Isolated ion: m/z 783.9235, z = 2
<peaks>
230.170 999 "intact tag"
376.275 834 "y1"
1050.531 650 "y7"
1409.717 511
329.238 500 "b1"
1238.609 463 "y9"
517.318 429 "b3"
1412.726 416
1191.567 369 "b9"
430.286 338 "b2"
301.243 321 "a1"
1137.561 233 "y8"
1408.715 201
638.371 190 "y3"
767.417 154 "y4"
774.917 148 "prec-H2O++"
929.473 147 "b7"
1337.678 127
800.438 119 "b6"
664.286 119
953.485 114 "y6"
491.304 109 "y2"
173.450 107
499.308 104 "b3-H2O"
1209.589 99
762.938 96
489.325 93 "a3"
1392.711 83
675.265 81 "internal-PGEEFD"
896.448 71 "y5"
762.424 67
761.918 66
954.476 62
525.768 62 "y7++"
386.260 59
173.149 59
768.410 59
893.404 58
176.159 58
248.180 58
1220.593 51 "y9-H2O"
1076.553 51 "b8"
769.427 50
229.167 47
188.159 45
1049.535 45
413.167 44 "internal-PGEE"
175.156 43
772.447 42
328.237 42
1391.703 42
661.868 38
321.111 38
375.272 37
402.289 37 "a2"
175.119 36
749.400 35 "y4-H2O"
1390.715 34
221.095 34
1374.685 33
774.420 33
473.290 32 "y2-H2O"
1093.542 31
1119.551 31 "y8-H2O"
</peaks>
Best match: (tmt)-VTSPGEEFDK(tmt)
P(correct): 99%
Formula: C64[13C]8H113N13[15N]2O23
Theoretical neutral mass: 1565.8343 Da
Cleavages seen: 9 of 9
Measured neutral mass: 1565.832 Da
Order not fixed by the main ion series: none

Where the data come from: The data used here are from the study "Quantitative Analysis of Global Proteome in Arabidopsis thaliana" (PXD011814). Material from Arabidopsis thaliana was analysed. The sample: material: seedling. The sample was digested using trypsin. For these measurements the instrument was Q Exactive and fragmentation was done by HCD.